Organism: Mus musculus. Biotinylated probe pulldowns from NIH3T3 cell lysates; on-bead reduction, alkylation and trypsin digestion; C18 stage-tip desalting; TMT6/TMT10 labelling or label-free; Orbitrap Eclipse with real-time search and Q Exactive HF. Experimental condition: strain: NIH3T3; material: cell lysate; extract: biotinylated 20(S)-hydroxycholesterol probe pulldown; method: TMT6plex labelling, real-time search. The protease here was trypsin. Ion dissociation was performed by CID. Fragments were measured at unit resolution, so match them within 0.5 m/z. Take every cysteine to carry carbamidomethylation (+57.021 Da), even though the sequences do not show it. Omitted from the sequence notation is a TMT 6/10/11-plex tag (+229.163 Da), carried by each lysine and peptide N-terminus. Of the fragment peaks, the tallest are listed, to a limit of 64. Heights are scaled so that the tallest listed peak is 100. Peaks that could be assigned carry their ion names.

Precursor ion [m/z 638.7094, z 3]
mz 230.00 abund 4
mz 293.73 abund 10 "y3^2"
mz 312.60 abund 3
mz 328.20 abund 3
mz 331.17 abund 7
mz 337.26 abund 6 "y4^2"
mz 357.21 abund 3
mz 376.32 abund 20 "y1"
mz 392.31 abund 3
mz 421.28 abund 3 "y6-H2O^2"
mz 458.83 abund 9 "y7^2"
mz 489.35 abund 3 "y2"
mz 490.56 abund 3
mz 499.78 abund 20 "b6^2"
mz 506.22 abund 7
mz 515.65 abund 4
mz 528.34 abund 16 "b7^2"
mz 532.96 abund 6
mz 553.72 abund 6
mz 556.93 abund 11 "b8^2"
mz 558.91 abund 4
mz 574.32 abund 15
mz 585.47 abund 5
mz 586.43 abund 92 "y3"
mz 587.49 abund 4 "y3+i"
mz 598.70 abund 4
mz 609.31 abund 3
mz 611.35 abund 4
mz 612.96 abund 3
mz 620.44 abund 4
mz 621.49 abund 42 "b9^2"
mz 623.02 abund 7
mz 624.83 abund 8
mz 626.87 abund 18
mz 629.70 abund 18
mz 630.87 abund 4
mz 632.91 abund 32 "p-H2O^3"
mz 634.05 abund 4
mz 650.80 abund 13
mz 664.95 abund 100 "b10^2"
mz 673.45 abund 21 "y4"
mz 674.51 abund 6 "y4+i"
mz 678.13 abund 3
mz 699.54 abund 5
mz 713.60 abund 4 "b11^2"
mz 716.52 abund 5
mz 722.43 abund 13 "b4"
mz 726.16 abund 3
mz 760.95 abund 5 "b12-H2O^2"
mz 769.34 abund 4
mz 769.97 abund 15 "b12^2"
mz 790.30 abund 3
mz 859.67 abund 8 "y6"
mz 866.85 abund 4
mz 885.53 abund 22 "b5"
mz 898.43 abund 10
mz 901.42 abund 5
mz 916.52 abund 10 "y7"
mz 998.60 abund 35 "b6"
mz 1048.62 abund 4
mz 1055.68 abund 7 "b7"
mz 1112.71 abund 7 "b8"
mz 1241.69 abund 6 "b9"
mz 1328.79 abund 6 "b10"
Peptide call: VFFVYIGGESPLK 99%
Modified residues: only the fixed ones | Share of listed intensity explained: 72% | Backbone bonds with an ion: 9 of 12 | From protein: Protein disulfide-isomerase TMX3 (Tmx3, Q8BXZ1) | Neutral mass: 1913.106 Da | Order not fixed by the main ion series: V1-V4